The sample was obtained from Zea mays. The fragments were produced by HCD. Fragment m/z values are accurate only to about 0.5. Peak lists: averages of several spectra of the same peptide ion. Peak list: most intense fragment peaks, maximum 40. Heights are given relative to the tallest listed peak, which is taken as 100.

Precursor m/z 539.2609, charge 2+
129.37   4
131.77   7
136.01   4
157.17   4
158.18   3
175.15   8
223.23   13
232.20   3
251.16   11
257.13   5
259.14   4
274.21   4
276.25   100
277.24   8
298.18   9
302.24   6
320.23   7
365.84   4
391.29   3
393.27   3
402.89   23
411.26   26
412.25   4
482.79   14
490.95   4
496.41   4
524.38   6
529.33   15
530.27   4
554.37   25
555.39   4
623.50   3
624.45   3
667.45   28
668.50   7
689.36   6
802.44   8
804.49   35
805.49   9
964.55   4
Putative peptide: LC(cam)HIYDTR [secure, 99%]
PTMs: carbamidomethylation on C2 | Explained intensity: 75% | Bonds covered: 7 of 7 | Residues whose order the peaks leave open: none
Annotated peaks:
- 136.01: imm(Y)
- 157.17: y1-H2O
- 175.15: y1
- 257.13: b2-NH3
- 259.14: y2-NH3
- 274.21: b2
- 276.25: y2
- 391.29: y3
- 393.27: b3-H2O
- 402.89: y6++
- 411.26: b3
- 412.25: b3 M+1
- 482.79: y7++
- 496.41: a4
- 524.38: b4
- 554.37: y4
- 555.39: y4 M+1
- 667.45: y5
- 668.50: y5 M+1
- 802.44: b6
- 804.49: y6
- 805.49: y6 M+1
- 964.55: y7